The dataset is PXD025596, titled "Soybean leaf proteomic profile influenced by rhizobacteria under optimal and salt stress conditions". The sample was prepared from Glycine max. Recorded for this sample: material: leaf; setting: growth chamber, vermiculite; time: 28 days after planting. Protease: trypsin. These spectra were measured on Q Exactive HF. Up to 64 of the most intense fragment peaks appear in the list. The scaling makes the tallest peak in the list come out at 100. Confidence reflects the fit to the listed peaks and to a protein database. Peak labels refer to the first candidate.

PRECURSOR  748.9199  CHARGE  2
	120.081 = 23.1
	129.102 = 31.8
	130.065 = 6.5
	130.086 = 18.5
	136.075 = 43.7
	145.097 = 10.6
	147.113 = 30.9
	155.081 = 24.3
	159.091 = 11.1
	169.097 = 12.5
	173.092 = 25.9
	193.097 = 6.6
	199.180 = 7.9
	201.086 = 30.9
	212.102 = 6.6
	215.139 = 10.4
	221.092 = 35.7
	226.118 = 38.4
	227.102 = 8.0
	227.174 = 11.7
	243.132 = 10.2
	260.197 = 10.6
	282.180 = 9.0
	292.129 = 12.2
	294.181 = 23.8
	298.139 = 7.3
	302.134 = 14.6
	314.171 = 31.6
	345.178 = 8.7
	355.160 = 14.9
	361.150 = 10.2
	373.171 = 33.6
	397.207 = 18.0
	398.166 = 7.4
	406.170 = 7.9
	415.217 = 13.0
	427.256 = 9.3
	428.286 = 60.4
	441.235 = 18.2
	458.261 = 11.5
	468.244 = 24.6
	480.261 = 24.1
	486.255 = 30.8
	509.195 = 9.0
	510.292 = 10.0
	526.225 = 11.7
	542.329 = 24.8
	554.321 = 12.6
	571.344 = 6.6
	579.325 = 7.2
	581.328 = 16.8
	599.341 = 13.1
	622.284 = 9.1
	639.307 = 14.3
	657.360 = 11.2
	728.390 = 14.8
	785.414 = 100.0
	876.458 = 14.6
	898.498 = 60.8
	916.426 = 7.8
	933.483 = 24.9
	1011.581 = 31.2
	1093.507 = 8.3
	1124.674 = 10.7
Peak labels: y1 147.113, y2 260.197, y4 428.286, y5 542.329, y6 657.360, y7 728.390, y8 785.414, y9 898.498, y10 1011.581, y11 1124.674, b2 173.092, b4 373.171, b5 486.255, b6 599.341, y1-H2O 129.102, y1-NH3 130.086, y9-NH3++ 441.235, y11-NH3++ 554.321, b2-H2O 155.081, b3-H2O 226.118, b4-H2O 355.160, b5-H2O 468.244, b6-H2O 581.328, a2 145.097, a4 345.178, a5 458.261, a6 571.344, int(PA) 169.097, int(LL-CO) 199.180, int(AE) 201.086, int(NP) 212.102, int(EL-CO) 215.139, int(LL) 227.174, int(EL) 243.132, int(PAI) 282.180, int(TAE) 302.134, int(AEL) 314.171, int(ADNP) 398.166, int(TAEL) 415.217, int(AELL) 427.256
Top candidate: ATAELLLGADNPAIK
How sure: high
PTMs: none
Theoretical neutral mass: 1495.8246 Da
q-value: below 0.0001
Observed mass: 1495.825 Da
Residues whose order the peaks leave open: A1-T2, A3-E4, P12-A13
Likely also present: YGANC(cam)GPEAVWFK [z=2] - b2 221.092, b3 292.129, y2 294.181, b4 406.170, y3 480.261, y4 579.325, y7 876.458, y8 933.483, y9 1093.507